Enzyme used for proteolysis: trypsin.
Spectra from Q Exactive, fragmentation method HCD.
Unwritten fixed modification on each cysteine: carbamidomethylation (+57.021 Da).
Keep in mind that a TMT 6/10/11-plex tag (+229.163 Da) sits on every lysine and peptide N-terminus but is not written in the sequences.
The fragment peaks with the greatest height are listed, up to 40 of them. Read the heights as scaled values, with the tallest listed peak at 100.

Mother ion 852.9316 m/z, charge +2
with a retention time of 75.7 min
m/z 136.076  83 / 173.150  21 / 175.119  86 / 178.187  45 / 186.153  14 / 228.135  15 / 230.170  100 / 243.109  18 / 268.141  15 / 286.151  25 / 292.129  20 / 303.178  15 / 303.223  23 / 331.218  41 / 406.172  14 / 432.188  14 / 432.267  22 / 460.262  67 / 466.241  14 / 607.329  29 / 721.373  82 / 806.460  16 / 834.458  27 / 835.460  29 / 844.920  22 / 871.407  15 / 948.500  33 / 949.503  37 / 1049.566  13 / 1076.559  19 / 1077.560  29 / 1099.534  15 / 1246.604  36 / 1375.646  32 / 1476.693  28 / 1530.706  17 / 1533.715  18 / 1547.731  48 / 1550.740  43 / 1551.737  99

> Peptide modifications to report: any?
No, there is none to report.

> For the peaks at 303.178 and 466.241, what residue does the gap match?
Delta = 163.063; match: tyrosine (Y) (residue mass 163.063).

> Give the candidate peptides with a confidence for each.
TEFNLNQYYQR, confident, 99%

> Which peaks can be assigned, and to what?
175.12 y1, 303.18 y2, 466.24 y3, 871.41 y6, 331.22 b1, 460.26 b2, 607.33 b3, 721.37 b4, 834.46 b5, 948.50 b6, 1076.56 b7, 286.15 y2-17, 303.22 a1, 432.27 a2, 806.46 a5, 228.14 internal NL, 243.11 internal NQ, 292.13 internal QY, 406.17 internal NQY, 136.08 immonium Y, 230.17 tag ion, 835.46 b5 13C, 949.50 b6 13C

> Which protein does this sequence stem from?
Collagen alpha-1(XII) chain (COL12A1, Q99715), residues 190 to 200.

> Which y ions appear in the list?
y1, y2, y3 and y6.

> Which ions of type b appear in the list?
b1, b2, b3, b4, b5, b6 and b7.